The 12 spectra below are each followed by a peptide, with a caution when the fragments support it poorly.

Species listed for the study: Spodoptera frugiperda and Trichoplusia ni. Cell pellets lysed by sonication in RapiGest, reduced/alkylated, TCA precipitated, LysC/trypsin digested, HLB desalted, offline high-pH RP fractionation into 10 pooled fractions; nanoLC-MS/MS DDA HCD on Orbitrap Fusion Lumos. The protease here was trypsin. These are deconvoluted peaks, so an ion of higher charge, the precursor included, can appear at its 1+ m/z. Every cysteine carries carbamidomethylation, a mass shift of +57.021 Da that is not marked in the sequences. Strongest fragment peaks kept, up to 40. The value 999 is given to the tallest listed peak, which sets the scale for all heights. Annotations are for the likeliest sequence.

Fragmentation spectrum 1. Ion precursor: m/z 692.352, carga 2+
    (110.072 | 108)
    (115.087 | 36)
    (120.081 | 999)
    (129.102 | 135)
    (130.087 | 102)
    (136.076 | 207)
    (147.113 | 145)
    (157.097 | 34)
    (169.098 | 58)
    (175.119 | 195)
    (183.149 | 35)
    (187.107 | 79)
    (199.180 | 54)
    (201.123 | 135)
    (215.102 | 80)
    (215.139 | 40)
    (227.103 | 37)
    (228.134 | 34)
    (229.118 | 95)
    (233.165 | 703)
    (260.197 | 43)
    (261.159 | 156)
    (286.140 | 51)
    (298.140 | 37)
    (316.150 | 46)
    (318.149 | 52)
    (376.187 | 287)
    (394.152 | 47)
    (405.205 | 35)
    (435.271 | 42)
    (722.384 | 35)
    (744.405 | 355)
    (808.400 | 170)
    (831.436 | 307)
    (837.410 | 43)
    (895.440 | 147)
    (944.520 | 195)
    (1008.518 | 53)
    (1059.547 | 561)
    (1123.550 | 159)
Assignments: 175.119 (y1 +R) | 435.271 (y3 +LF) | 808.400 (y6 +PM(ox)E) | 895.440 (y7 +S) | 1008.518 (y8 +L) | 1123.550 (y9 +D) | 261.159 (b2 +FI) | 376.187 (b3 +D) | 744.405 (y6-CH4SO) | 831.436 (y7-CH4SO) | 944.520 (y8-CH4SO) | 1059.547 (y9-CH4SO) | 233.165 (a2) | 201.123 (internal LS) | 229.118 (internal ID) | 298.140 (internal DLS-H2O) | 316.150 (internal DLS) | 120.081 (immonium F)
Shortlist: {"FIDLSPM(ox)ELFR": "confident"}

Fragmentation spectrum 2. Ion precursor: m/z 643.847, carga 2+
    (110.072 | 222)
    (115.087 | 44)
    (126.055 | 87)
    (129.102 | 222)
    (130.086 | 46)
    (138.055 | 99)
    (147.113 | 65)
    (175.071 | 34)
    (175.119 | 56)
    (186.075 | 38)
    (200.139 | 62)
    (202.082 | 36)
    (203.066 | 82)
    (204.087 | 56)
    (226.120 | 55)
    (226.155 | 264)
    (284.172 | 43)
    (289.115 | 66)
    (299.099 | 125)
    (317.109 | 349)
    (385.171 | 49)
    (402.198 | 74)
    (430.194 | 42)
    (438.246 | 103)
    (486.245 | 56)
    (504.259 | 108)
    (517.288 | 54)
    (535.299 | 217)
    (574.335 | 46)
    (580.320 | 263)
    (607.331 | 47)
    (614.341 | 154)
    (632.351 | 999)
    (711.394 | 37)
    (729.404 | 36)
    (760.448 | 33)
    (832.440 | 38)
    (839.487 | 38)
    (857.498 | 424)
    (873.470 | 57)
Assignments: 147.113 (y1 +K) | 284.172 (y2 +H) | 438.246 (y4 +PG) | 535.299 (y5 +P) | 632.351 (y6 +P) | 760.448 (y7 +K) | 857.498 (y8 +P) | 203.066 (b2 +DS) | 317.109 (b3 +N) | 430.194 (b4 +I) | 129.102 (y1-H2O) | 130.086 (y1-NH3) | 299.099 (b3-H2O) | 175.071 (a2) | 289.115 (a3) | 402.198 (a4) | 202.082 (internal SN) | 226.155 (internal PK) | 486.245 (internal PPPGH) | 574.335 (internal PKPPPG) | 110.072 (immonium H)
Shortlist: {"DSNIPKPPPGHK": "confident"}

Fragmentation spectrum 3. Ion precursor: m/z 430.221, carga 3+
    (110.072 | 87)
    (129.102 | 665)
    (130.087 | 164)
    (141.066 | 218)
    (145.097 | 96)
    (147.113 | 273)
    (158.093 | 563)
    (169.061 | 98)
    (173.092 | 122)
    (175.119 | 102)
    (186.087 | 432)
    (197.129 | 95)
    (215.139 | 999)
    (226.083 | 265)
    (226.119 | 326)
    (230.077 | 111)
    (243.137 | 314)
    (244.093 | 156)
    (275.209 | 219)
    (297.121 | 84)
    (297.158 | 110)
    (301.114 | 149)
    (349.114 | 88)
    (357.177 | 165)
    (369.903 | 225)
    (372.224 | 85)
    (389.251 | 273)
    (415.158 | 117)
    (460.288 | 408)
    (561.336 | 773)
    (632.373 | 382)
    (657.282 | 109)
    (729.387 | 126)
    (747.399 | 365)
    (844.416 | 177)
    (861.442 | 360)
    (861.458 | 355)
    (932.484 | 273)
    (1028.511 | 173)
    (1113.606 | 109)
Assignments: 147.113 (y1 +K) | 275.209 (y2 +K) | 389.251 (y3 +N) | 460.288 (y4 +A) | 561.336 (y5 +T) | 632.373 (y6 +A) | 747.399 (y7 +D) | 861.442 (y8 +N) | 932.484 (y9 +A) | 243.137 (b2 +LE) | 357.177 (b3 +N) | 657.282 (b6 +AND) | 129.102 (y1-H2O) | 130.087 (y1-NH3) | 372.224 (y3-NH3) | 729.387 (y7-H2O) | 844.416 (y8-NH3) | 1028.511 (y10-H2O) | 215.139 (a2) | 145.097 (internal AT-CO) | 158.093 (internal NA-CO) | 173.092 (internal AT) | 186.087 (internal NA) | 226.083 (internal EN-H2O) | 230.077 (internal ND) | 244.093 (internal EN) | 301.114 (internal AND) | 415.158 (internal NAND)
Shortlist: {"LENANDATANKK": "confident"}

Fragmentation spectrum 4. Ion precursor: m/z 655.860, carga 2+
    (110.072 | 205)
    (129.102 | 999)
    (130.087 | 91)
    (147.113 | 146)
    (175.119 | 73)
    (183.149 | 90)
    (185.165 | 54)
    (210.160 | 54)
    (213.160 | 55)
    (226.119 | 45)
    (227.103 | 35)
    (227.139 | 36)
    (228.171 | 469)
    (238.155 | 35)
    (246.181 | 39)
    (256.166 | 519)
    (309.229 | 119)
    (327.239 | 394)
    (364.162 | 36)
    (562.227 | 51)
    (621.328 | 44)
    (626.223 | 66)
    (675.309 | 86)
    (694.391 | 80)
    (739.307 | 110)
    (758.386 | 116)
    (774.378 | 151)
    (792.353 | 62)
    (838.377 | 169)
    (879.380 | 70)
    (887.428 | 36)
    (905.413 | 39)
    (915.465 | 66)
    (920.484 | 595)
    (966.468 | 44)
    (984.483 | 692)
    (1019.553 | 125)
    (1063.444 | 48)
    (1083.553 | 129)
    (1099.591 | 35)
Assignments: 147.113 (y1 +K) | 246.181 (y2 +V) | 621.328 (y5 +M(ox)DL) | 758.386 (y6 +H) | 887.428 (y7 +E) | 984.483 (y8 +P) | 1083.553 (y9 +V) | 228.171 (b2 +VK) | 327.239 (b3 +V) | 129.102 (y1-H2O) | 130.087 (y1-NH3) | 694.391 (y6-CH4SO) | 920.484 (y8-CH4SO) | 966.468 (y8-H2O) | 1019.553 (y9-CH4SO) | 210.160 (b2-H2O) | 309.229 (b3-H2O) | 185.165 (internal LV-CO) | 213.160 (internal LV) | 227.103 (internal PE) | 364.162 (internal PEH) | 626.223 (internal PEHM(ox)D) | 739.307 (internal PEHM(ox)DL) | 110.072 (immonium H)
Shortlist: {"VKVPEHM(ox)DLVK": "confident"}

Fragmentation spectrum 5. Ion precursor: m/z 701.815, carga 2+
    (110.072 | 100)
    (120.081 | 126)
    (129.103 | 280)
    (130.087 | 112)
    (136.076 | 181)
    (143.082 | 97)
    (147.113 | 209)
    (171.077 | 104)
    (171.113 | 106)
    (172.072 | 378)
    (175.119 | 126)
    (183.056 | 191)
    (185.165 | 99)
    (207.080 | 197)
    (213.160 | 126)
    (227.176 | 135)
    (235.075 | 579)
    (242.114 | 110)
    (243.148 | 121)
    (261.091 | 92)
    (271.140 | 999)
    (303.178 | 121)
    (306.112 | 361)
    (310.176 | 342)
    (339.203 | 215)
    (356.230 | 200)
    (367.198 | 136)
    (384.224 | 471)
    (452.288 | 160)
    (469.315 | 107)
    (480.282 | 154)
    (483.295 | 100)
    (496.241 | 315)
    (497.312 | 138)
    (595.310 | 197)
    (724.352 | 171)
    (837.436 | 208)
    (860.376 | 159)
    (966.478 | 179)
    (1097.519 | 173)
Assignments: 147.113 (y1 +K) | 310.176 (y2 +Y) | 496.241 (y4 +GE) | 595.310 (y5 +V) | 724.352 (y6 +E) | 837.436 (y7 +L) | 966.478 (y8 +E) | 1097.519 (y9 +M) | 235.075 (b2 +M(ox)S) | 306.112 (b3 +A) | 129.103 (y1-H2O) | 130.087 (y1-NH3) | 171.077 (b2-CH4SO) | 242.114 (b3-CH4SO) | 207.080 (a2) | 136.076 (immonium Y)
Shortlist: {"M(ox)SAMELEVGEYK": "confident"}

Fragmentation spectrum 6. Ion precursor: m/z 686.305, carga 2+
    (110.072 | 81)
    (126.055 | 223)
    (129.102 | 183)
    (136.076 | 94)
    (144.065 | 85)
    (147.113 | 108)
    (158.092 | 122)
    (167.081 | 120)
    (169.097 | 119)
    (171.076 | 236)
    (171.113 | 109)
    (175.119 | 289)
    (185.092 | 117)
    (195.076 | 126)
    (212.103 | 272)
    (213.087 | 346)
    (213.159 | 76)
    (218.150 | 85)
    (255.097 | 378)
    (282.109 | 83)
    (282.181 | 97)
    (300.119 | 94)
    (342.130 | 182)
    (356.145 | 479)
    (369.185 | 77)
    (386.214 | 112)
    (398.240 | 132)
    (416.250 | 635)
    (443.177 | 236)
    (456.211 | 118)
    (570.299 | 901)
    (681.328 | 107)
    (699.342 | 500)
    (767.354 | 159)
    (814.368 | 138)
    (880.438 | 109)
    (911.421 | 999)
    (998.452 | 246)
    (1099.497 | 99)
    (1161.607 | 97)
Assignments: 175.119 (y1 +R) | 386.214 (y3 +PN) | 570.299 (y5 +PS) | 699.342 (y6 +E) | 814.368 (y7 +D) | 911.421 (y8 +P) | 456.211 (y8²⁺) | 998.452 (y9 +S) | 1099.497 (y10 +T) | 144.065 (b1 +(ac)-T) | 158.092 (y1-NH3) | 369.185 (y3-NH3) | 681.328 (y6-H2O) | 255.097 (b2-H2O) | 356.145 (b3-H2O) | 443.177 (b4-H2O) | 167.081 (internal SP-H2O) | 185.092 (internal SP) | 212.103 (internal PN) | 213.087 (internal PD) | 282.109 (internal SPD-H2O) | 300.119 (internal SPD) | 342.130 (internal PDE)
Shortlist: {"(ac)-TETSPDEPSPNR": "confident"}

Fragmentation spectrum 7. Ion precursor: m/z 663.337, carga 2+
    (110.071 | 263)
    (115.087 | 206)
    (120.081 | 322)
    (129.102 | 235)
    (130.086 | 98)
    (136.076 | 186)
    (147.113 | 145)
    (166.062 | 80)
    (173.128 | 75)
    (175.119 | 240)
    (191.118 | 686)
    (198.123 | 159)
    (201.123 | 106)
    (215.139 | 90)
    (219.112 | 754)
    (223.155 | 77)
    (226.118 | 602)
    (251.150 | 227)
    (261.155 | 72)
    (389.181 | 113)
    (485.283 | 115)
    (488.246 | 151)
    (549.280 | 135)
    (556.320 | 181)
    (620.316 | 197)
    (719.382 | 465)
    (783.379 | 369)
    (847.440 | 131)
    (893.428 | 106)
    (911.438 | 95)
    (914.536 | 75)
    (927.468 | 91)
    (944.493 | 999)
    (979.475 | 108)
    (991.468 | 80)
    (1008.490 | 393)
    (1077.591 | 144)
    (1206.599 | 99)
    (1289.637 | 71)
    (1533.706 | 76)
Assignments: 175.119 (y1 +R) | 549.280 (y5) | 620.316 (y6 +A) | 783.379 (y7 +Y) | 911.438 (y8 +Q) | 1008.490 (y9 +P) | 219.112 (b2 +AF) | 485.283 (y5-CH4SO) | 556.320 (y6-CH4SO) | 719.382 (y7-CH4SO) | 847.440 (y8-CH4SO) | 944.493 (y9-CH4SO) | 991.468 (y9-NH3) | 191.118 (a2) | 389.181 (internal PQY) | 488.246 (internal VPQY) | 120.081 (immonium F) | 136.076 (immonium Y)
Shortlist: {"AFVPQYAGGIM(ox)R": "confident"}

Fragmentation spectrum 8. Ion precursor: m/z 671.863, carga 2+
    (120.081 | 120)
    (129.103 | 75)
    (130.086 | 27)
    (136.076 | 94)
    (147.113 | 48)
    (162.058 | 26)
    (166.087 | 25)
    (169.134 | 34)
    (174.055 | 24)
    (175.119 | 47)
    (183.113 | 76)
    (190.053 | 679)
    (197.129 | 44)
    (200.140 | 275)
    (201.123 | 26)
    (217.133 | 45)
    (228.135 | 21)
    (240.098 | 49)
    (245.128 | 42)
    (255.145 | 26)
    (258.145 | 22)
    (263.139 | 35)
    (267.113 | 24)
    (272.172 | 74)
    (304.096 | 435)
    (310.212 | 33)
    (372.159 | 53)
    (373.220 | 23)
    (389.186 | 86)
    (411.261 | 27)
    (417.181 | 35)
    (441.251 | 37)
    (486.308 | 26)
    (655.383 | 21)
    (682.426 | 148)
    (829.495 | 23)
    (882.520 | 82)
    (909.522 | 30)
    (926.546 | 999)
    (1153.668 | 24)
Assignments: 175.119 (y1 +R) | 272.172 (y2 +P) | 373.220 (y3 +T) | 486.308 (y4 +L) | 682.426 (y6 +PV) | 829.495 (y7 +F) | 926.546 (y8 +P) | 1153.668 (y10 +NI) | 190.053 (b1 +(ac)-M(ox)) | 304.096 (b2 +N) | 417.181 (b3 +I) | 255.145 (y2-NH3) | 909.522 (y8-NH3) | 240.098 (b2-CH4SO) | 162.058 (a1) | 389.186 (a3) | 169.134 (internal PV-CO) | 197.129 (internal PV) | 200.140 (internal NI-CO) | 217.133 (internal PF-CO) | 228.135 (internal NI) | 245.128 (internal PF) | 310.212 (internal PVL) | 411.261 (internal PVLT) | 441.251 (internal PFPV) | 655.383 (internal PFPVLT) | 120.081 (immonium F)
Shortlist: {"(ac)-M(ox)NIPFPVLTPR": "confident"}

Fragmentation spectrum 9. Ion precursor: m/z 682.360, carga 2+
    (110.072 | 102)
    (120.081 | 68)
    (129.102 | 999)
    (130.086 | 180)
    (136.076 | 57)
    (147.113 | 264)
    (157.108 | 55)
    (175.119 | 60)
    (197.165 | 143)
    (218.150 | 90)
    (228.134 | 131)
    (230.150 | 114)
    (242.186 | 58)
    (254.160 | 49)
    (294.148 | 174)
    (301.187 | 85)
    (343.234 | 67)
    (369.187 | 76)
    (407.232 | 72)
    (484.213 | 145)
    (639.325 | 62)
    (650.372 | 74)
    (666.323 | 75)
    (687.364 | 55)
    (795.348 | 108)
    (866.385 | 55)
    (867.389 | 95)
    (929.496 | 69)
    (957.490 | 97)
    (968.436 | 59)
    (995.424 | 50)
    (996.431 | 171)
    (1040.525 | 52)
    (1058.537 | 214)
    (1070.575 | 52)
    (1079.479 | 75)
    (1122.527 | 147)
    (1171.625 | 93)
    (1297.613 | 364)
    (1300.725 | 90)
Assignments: 147.113 (y1 +K) | 294.148 (y2 +M(ox)) | 407.232 (y3 +I) | 1122.527 (y9) | 242.186 (b2 +KI) | 957.490 (b8) | 1070.575 (b9 +I) | 129.102 (y1-H2O) | 130.086 (y1-NH3) | 230.150 (y2-CH4SO) | 687.364 (y6-CH4SO) | 1058.537 (y9-CH4SO) | 1171.625 (y10-CH4SO) | 343.234 (a3) | 929.496 (a8)
Shortlist: {"KIEELNTEIM(ox)K": "probable"}

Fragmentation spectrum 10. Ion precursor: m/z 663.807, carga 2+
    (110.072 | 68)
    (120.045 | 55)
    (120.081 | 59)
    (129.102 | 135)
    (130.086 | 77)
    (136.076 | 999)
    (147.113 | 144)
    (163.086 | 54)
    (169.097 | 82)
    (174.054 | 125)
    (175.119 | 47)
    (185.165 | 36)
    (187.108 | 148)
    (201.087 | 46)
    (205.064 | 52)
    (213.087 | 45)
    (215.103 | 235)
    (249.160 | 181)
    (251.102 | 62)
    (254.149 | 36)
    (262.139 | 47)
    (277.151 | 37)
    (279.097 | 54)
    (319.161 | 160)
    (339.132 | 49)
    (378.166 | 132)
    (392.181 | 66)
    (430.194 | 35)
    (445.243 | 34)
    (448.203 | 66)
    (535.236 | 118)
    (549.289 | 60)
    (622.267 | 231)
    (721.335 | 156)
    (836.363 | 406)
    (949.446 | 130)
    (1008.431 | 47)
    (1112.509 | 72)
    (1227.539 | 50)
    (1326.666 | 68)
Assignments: 147.113 (y1 +K) | 262.139 (y2 +D) | 319.161 (y3 +G) | 448.203 (y4 +E) | 535.236 (y5 +S) | 622.267 (y6 +S) | 721.335 (y7 +V) | 836.363 (y8 +D) | 949.446 (y9 +I) | 1112.509 (y10 +Y) | 1227.539 (y11 +D) | 215.103 (b2 +VD) | 378.166 (b3 +Y) | 129.102 (y1-H2O) | 130.086 (y1-NH3) | 430.194 (y4-H2O) | 187.108 (a2) | 251.102 (internal DY-CO) | 279.097 (internal DY) | 392.181 (internal DYI) | 136.076 (immonium Y)
Shortlist: {"VDYIDVSSEGDK": "confident"}

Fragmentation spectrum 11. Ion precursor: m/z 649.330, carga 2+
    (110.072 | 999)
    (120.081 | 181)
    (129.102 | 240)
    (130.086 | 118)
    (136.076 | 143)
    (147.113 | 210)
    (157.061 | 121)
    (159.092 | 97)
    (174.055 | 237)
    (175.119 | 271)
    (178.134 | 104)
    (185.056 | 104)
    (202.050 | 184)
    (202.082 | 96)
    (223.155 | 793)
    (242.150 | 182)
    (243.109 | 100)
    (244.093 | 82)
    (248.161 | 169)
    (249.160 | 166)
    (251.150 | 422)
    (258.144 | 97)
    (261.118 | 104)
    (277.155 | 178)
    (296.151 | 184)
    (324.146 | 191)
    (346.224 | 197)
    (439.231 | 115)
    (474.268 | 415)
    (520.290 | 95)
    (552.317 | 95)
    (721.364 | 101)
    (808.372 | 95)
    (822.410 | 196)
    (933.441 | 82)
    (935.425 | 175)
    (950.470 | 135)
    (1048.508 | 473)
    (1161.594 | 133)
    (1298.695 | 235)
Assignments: 147.113 (y1 +K) | 248.161 (y2 +T) | 324.146 (b2 +HW) | 808.372 (b6) | 129.102 (y1-H2O) | 130.086 (y1-NH3) | 296.151 (a2) | 110.072 (immonium H) | 159.092 (immonium W)
Shortlist: {"HWQQLDLETK": "possible", "HWQQLDIETK": "possible"}
These differ only by I and L, which have the same mass.

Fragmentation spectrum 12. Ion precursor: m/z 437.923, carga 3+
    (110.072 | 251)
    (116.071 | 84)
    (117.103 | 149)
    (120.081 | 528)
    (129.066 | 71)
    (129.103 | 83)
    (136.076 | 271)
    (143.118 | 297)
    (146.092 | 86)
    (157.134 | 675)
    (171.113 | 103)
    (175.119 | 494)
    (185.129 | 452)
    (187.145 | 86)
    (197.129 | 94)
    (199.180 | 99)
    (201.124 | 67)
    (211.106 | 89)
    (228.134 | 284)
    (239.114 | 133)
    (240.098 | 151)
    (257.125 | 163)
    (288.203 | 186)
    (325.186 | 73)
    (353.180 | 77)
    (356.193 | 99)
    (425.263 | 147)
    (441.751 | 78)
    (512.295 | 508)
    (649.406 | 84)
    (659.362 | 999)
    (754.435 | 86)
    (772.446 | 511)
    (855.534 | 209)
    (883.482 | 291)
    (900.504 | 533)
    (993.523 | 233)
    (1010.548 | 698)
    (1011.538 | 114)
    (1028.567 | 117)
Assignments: 175.119 (y1 +R) | 288.203 (y2 +L) | 425.263 (y3 +H) | 512.295 (y4 +S) | 659.362 (y5 +F) | 772.446 (y6 +I) | 900.504 (y7 +Q) | 1028.567 (y8 +Q) | 185.129 (b2 +LA) | 754.435 (y6-H2O) | 883.482 (y7-NH3) | 441.751 (y7-H2O²⁺) | 1010.548 (y8-H2O) | 1011.538 (y8-NH3) | 157.134 (a2) | 143.118 (internal AV-CO) | 171.113 (internal AV) | 228.134 (internal VQ) | 257.125 (internal QQ) | 356.193 (internal VQQ) | 110.072 (immonium H) | 120.081 (immonium F)
Shortlist: {"LAVQQIFSHLR": "confident"}